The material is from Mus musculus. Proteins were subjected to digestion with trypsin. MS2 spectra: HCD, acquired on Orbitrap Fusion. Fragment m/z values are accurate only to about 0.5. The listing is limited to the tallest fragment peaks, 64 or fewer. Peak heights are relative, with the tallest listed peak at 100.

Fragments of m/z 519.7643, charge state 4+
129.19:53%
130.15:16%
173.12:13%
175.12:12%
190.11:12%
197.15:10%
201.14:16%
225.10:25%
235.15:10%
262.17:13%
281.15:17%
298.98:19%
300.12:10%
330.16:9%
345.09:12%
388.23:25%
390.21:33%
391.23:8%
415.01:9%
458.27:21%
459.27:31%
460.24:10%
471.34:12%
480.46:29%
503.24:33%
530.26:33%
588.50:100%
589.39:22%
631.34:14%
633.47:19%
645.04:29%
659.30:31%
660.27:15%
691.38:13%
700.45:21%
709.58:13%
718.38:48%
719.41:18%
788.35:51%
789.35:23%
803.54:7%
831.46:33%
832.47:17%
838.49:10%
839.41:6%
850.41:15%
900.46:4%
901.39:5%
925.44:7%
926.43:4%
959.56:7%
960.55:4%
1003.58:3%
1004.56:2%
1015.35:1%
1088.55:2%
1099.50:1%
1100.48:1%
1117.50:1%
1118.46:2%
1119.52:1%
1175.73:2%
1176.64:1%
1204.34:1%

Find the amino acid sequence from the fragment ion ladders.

Precursor neutral mass is 2075.028 Da (m/z 519.7643, charge state 4+).

y fragments, read from the C-terminus, starting with one water and one proton (19.018):
y1 175.12: +156.10 = R
y2 262.17: +87.05 = S
y3 390.21: +128.04 = K/Q
y4 503.24: +113.03 = L/I
y5 631.34: +128.10 = K/Q
y6 718.38: +87.04 = S
y7 831.46: +113.08 = L/I
y8 959.56: +128.10 = K/Q
y9 1088.55: +128.99 = E
y10 1175.73: +87.18 = S
Step from the last y ion to MH+: 900.31 = a gap, not read here

The b series is read from the N-terminus and starts from a proton (1.007):
b2 225.10: +224.09 = a gap (could be H + S, in either order)
b3 388.23: +163.13 = Y
b4 459.27: +71.04 = A
b5 530.26: +70.99 = A
b6 659.30: +129.04 = E
b7 788.35: +129.05 = E
b8 901.39: +113.04 = L/I
b10 1117.50: +216.11 = a gap (could be C + L/I, or D + T, or E + S, in either order)

So far the sequence reads <224.09>YAAEELSE(K/Q)LS(K/Q)L(K/Q)SR, with masses in place of the unread parts. Any L could be I.

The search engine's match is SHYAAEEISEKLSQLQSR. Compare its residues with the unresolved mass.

224.09 Da is SH, whose residues add up to 224.091.
The peptide's calculated mass is 2075.028 Da.

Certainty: confident, 99%
Fragment ions: 175.12 y1 | 197.15 a2 | 225.10 b2 | 262.17 y2 | 330.16 b6²⁺ | 388.23 b3 | 390.21 y3 | 391.23 y3 iso1 | 459.27 b4 | 460.24 b4 iso1 | 480.46 y8²⁺ | 503.24 y4 | 530.26 b5 | 588.50 y10²⁺ | 631.34 y5 | 645.04 y11²⁺ | 659.30 b6 | 660.27 b6 iso1 | 700.45 y12-H2O²⁺ or y6-H2O | 709.58 y12²⁺ | 718.38 y6 | 719.41 y6 iso1 | 788.35 b7 | 789.35 b7 iso1 | 831.46 y7 | 832.47 y7 iso1 | 901.39 b8 | 959.56 y8 | 960.55 y8 iso1 | 1088.55 y9 | 1117.50 b10 | 1175.73 y10 | 1176.64 y10 iso1